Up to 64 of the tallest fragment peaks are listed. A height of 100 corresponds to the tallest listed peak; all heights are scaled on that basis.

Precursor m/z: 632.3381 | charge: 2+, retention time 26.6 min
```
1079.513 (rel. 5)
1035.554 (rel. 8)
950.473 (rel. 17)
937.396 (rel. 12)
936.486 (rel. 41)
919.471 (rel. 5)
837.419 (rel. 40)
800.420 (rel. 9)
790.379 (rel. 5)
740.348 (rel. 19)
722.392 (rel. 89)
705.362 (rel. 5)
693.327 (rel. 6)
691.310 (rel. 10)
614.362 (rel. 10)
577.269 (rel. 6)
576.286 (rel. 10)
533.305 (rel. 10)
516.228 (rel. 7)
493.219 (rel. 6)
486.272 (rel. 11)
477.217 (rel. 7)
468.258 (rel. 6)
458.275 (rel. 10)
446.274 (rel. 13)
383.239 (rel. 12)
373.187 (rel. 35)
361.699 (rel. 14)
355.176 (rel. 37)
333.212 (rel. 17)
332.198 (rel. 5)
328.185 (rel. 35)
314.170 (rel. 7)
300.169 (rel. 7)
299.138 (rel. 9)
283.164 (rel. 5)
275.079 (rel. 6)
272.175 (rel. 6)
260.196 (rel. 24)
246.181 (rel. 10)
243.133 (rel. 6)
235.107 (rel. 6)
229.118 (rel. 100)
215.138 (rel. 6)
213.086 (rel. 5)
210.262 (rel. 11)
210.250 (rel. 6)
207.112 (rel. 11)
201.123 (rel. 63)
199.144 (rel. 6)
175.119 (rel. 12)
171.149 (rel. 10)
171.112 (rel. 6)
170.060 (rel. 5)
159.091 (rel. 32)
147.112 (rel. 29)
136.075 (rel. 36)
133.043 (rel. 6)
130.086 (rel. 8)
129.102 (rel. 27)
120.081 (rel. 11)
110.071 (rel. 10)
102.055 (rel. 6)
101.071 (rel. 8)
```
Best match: DLVVDPNQHVK (confidence 99%)
Calculated mass: 1262.6619 Da | Intensity explained: 53% | Bonds covered: 7 of 10 | Residues the ladder does not order: D1-L2, P6-Q8
Identified fragments:
101.071,Q immonium
110.071,H immonium
129.102,y1-H2O
130.086,y1-NH3
147.112,y1
171.149,int. VV-CO
199.144,int. VV
201.123,a2
213.086,int. DP
229.118,b2
246.181,y2
314.170,int. VVD
328.185,b3
361.699,y6++
383.239,y3
477.217,int. PNQH
576.286,int. PNQHV
705.362,y6-NH3
722.392,y6
837.419,y7
936.486,y8
1035.554,y9

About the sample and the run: organism=Actinia fragacea. Conditions of this sample: material: nematocysts; extract: SDT buffer protein extract, trypsin digest. The proteins were cleaved with trypsin. The data come from Q Exactive HF.